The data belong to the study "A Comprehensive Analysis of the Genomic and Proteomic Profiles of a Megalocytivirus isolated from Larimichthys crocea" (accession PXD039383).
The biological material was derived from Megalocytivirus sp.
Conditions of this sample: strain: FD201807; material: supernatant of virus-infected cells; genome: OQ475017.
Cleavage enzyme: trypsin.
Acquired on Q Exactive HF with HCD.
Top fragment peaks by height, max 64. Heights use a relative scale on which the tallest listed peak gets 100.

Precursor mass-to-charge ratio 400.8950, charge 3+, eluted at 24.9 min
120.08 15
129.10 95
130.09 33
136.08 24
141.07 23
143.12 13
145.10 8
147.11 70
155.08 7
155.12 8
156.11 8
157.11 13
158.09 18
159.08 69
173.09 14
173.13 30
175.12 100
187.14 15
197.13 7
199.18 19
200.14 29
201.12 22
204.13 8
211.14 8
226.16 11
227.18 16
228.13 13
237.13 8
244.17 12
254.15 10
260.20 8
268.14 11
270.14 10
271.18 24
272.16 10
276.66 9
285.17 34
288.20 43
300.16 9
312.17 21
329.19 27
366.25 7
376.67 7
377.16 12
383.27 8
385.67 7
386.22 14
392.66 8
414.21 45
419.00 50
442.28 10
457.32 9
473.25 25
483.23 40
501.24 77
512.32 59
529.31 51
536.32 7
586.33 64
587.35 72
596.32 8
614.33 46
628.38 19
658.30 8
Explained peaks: 175.12 y1 | 288.20 y2 | 587.35 y4 | 285.17 b2 | 414.21 b3 | 501.24 b4 | 614.33 b5 | 157.11 y1-H2O | 158.09 y1-NH3 | 271.18 y2-NH3 | 268.14 b2-NH3 | 483.23 b4-H2O | 596.32 b5-H2O | 386.22 a3 | 473.25 a4 | 586.33 a5
Likeliest peptide: RQESLE[+57.0215]LIR [0.75] or something else [0.25]